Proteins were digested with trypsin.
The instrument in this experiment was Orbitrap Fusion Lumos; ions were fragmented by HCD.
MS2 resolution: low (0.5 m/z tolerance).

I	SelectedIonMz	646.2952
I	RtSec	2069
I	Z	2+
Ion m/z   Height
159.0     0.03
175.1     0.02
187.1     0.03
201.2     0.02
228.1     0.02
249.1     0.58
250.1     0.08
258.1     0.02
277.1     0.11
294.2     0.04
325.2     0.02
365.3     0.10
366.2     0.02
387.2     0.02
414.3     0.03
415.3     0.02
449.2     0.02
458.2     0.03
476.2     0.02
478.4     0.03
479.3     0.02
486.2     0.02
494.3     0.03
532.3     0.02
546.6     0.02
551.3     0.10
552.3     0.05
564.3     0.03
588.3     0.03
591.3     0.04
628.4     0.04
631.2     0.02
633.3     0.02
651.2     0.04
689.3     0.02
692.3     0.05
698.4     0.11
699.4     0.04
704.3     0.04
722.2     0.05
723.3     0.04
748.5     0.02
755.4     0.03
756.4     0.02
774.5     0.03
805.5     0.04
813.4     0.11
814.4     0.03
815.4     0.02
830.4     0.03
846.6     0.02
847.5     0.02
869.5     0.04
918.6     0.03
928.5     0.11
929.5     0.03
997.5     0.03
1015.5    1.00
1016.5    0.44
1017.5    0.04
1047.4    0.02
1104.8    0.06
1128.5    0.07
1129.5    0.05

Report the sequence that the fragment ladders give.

Precursor m/z 646.2952, charge 2+, neutral mass 1290.576 Da.

y series, C-terminal end first, starting from the mass of water plus a proton (19.018):
y2 294.2: +275.2 = tentatively F + K/Q, or K/Q + M(+15.99), order unknown
y3 365.3: +71.1 = A
y4 494.3: +129.0 = E
y5 551.3: +57.0 = G
y6 698.4: +147.1 = F
y7 813.4: +115.0 = D
y8 928.5: +115.1 = D
y9 1015.5: +87.0 = S
y10 1128.5: +113.0 = L/I
Remainder from the last y ion to MH+: 163.1 = Y

b ions read from the N-terminal end; the starting point is a proton (1.007):
b2 277.1: +276.1 = tentatively E + F, or E + M(+15.99), or L/I + Y, order unknown
b4 479.3: +202.2 = tentatively A + M, or C + V, or D + S, or T + T, order unknown

What the steps support is YLSDDFGEA<275.2>; they leave the rest open. I and L are not distinguished.

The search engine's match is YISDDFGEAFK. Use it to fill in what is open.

275.2 Da is FK, whose residues add up to 275.163.
Calculated mass 1290.577 Da; observed 1290.576 Da.

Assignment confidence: 0.99
Fragment annotation: y9 (1015.5) | a2 (249.1) | y9 13C (1016.5) | y8 (928.5) | y7 (813.4) | b2 (277.1) | y6 (698.4) | y3 (365.3) | y5 (551.3) | y10 (1128.5) | y10 13C (1129.5) | y2 (294.2) | y6 13C (699.4) | y7 13C (814.4) | y9-H2O (997.5) | y4 (494.3) | y8 13C (929.5) | y4-H2O (476.2) | y3 13C (366.2) | b4 (479.3)